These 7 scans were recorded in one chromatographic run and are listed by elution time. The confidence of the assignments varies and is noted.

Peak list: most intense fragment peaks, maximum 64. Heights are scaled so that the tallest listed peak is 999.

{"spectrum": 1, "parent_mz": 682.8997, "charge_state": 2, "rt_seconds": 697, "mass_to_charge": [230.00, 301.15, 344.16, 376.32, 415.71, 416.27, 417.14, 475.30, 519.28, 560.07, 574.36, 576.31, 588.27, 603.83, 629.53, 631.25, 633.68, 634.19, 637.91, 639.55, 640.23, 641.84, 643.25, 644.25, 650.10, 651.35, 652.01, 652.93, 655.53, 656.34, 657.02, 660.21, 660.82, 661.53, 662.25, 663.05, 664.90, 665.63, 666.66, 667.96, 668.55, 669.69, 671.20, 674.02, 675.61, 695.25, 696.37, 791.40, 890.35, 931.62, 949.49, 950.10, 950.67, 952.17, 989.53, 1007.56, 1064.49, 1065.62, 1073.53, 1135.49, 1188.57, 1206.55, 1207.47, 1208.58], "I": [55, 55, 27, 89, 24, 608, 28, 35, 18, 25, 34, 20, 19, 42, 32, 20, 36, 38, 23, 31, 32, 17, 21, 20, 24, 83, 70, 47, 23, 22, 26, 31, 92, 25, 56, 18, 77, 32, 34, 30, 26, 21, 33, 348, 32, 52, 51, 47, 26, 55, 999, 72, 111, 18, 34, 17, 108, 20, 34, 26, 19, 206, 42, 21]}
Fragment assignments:
949.49  y7
416.27  b2
674.02  prec-H2O²⁺
1064.49  y8
376.32  y1
301.15  b1
791.40  y5
475.30  y2
989.53  b8
574.36  b4
417.14  b2+i
890.35  b7
643.25  b5-H2O
1065.62  y8+i
576.31  y3
First choice: (+229.16)-AN(+0.98)GTSQTVK(+229.16)
Reliability: 0.99
Precursor error: +9.9 ppm

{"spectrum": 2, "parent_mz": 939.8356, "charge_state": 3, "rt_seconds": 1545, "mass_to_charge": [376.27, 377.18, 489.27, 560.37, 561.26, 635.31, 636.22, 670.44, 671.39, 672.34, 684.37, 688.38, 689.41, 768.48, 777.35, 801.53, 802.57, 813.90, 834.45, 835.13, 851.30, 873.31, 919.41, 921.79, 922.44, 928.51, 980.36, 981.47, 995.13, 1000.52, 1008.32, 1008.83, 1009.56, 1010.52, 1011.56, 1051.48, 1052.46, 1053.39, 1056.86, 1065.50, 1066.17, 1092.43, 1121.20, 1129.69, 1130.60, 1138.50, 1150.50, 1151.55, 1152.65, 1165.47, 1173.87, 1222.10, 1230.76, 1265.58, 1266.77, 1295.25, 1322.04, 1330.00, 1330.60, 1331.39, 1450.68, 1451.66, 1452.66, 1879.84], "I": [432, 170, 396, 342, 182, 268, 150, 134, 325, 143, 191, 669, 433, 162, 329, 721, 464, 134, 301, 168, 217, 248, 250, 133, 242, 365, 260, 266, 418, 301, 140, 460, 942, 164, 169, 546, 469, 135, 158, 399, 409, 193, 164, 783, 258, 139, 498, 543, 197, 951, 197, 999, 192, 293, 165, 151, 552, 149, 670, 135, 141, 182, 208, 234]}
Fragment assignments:
1165.47  b19²⁺
1009.56  y7
1129.69  b18²⁺
801.53  y5
688.38  y4
1051.48  b7
1150.50  b8
802.57  y5+i
1008.83  b16²⁺
376.27  y1
1065.50  b17²⁺
489.27  y2
560.37  y3
777.35  y12²⁺
671.39  y4-NH3
834.45  y13²⁺
635.31  b3
980.36  b6
919.41  y15²⁺
1879.84  b15
851.30  b5
1173.87  y19²⁺
1092.43  y18²⁺
684.37  y10²⁺
1010.52  y7+i
768.48  y12-H2O²⁺
672.34  y4-NH3+i
1450.68  b11
670.44  y4-H2O
First choice: (+229.16)-ELYSEEAVNGETQQ(+0.98)AHLQAIK(+229.16)
Reliability: 0.70
Runners-up: (+229.16)-ELYSEEAVNGETQ(+0.98)QAHLQAIK(+229.16) (0.15)

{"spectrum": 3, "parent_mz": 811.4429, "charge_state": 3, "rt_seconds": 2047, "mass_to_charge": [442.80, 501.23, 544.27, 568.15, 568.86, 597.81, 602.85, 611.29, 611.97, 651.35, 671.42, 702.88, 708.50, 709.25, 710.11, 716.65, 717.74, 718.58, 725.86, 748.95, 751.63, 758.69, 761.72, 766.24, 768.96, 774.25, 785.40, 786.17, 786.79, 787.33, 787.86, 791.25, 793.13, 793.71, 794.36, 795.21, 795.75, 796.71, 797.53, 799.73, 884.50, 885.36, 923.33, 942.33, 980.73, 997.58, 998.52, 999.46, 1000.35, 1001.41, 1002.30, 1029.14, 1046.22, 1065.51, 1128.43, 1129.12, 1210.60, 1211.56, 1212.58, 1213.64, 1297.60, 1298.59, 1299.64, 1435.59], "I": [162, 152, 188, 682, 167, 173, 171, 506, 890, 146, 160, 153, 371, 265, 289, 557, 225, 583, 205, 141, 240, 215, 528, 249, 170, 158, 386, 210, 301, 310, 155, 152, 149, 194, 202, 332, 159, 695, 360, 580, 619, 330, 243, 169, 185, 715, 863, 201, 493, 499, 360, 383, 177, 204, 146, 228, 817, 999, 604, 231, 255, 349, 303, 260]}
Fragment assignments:
1210.60  y10
997.58  b7
884.50  b6
716.65  b11²⁺
611.29  b9²⁺
1000.35  y8
785.40  b5
885.36  b6+i
1297.60  y11
1129.12  b18²⁺
671.42  b4
774.25  y13²⁺
651.35  b10-NH3²⁺ or b10-H2O²⁺
First choice: (+229.16)-IAEQNVIHSPLPQGQQWTR selected as M+1
Reliability: 0.90

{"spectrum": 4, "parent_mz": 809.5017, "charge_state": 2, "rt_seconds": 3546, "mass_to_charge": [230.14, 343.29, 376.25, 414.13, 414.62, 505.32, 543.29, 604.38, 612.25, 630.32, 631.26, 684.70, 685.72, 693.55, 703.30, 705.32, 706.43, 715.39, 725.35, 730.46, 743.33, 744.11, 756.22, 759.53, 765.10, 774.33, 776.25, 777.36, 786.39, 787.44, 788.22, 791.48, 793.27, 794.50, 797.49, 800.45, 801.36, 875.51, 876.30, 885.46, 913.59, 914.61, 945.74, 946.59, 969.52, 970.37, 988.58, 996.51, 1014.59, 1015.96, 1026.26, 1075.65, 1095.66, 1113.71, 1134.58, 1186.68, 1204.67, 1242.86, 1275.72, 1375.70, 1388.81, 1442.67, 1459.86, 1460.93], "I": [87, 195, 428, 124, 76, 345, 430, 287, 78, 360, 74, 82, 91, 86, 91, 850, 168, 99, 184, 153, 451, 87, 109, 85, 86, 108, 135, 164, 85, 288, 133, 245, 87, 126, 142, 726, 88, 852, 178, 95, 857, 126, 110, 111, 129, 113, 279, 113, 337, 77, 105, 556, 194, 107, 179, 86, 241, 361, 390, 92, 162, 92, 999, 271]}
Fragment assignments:
913.59  b7
875.51  y6
705.32  y4
1075.65  y8
743.33  b5
543.29  b3
376.25  y1
1275.72  y10
1242.86  b10
630.32  b4
505.32  y2
1014.59  b8
604.38  y3
988.58  y7
1204.67  y9
343.29  b1
1095.66  b9-H2O
725.35  b5-H2O
706.43  y4+i
914.61  b7+i
414.13  b2
996.51  b8-H2O
1113.71  b9
715.39  a5
1186.68  y9-H2O
612.25  b4-H2O
631.26  b4+i
First choice: (+229.16)-LAESIGITVEK(+229.16)
Reliability: 0.99
Precursor error: +8.3 ppm
Cleavage: one end was not made by the enzyme

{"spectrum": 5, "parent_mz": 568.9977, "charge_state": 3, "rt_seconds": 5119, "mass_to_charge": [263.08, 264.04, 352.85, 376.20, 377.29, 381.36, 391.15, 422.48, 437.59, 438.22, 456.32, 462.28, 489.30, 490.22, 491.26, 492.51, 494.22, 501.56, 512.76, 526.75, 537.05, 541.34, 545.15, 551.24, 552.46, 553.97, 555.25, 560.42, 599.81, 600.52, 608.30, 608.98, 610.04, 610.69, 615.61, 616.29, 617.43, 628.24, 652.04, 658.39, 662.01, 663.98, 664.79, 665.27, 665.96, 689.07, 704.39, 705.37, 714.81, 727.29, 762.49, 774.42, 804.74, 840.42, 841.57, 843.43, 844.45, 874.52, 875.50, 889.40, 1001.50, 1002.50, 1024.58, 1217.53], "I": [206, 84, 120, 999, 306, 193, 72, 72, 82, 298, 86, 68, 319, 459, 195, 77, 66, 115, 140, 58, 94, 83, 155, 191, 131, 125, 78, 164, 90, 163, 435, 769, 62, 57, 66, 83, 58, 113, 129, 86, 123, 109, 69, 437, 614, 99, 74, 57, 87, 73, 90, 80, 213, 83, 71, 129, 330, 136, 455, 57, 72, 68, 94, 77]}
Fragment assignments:
376.20  y1
608.98  b11²⁺
490.22  b4
665.27  b12²⁺
608.30  y9²⁺
489.30  y2
377.29  y1+i
491.26  b4+i
545.15  b10²⁺
352.85  y4²⁺
501.56  b9²⁺
762.49  y12-H2O²⁺
714.81  y11²⁺
658.39  y10²⁺
704.39  y4
391.15  b3
1001.50  b9
462.28  a4
First choice: YNLVPSDVISQIK(+229.16)
Reliability: 0.99
Precursor error: +3.0 ppm

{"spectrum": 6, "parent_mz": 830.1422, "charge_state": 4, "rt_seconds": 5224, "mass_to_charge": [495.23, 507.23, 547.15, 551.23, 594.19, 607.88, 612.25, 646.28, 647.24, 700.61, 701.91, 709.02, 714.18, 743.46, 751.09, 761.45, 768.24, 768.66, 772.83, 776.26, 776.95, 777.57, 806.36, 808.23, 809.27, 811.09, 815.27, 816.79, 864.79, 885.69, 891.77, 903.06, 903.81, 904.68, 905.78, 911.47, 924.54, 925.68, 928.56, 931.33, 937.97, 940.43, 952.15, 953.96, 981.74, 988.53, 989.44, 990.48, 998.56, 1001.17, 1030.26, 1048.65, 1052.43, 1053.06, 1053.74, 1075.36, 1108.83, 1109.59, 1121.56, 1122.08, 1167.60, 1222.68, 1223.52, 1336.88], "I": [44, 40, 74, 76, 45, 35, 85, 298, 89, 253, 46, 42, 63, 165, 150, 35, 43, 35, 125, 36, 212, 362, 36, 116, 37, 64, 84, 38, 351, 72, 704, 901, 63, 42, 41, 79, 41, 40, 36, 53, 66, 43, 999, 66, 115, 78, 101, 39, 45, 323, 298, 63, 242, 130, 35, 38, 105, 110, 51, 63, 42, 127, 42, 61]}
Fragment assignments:
891.77  y21³⁺
777.57  y17³⁺
1001.17  y14²⁺
646.28  b4
1052.43  y15²⁺
743.46  b5
1222.68  y19²⁺
1108.83  y16²⁺
647.24  b4+i
911.47  b13²⁺
988.53  b8
547.15  b3
1336.88  y21²⁺
931.33  b7
First choice: (+229.16)-DAMVPMGGLLCM(+15.99)K(+229.16)DDSFFDVYTECR
Reliability: 0.90
Precursor error: +1.3 ppm

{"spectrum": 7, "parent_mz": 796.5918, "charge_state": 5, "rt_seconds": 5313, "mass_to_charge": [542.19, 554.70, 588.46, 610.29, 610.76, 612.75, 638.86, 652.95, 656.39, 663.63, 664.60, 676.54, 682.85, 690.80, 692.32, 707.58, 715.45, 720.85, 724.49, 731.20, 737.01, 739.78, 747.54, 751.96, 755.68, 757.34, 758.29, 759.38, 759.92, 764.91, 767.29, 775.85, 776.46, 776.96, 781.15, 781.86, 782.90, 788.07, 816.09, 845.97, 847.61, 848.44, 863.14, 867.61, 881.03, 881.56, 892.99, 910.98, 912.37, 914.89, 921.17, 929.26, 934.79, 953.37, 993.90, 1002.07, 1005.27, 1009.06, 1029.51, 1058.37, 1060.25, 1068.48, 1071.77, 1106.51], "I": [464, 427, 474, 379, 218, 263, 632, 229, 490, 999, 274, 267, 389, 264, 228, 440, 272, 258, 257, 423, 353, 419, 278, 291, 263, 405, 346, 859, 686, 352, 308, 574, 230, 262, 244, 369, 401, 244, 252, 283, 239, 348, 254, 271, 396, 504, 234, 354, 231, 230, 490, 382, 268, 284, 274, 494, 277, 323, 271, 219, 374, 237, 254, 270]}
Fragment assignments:
656.39  y6
542.19  y5
757.34  y7
1060.25  b18²⁺
1106.51  b8
First choice: (+229.16)-FDVSVEAELGQLGGQEDDVQVNEADALYTNPAQAR selected as M+1
Reliability: 0.30
Runners-up: (+229.16)-FDVSVEAELGQLGGQEDDVQVNEADALYTN(+0.98)PAQAR (0.10); (+229.16)-FDVSVEAELGQLGGQEDDVQVN(+0.98)EADALYTNPAQAR (0.05)

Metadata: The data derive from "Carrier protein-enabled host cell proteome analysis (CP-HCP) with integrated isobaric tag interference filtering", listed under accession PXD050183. This one is from Escherichia coli. Sample conditions: strain: DH5-alpha; material: cell lysate digest; medium: LB broth. Digestion was done with trypsin. Data were collected with CID fragmentation on Orbitrap Fusion. Low-resolution MS/MS; allow 0.5 m/z on fragment masses.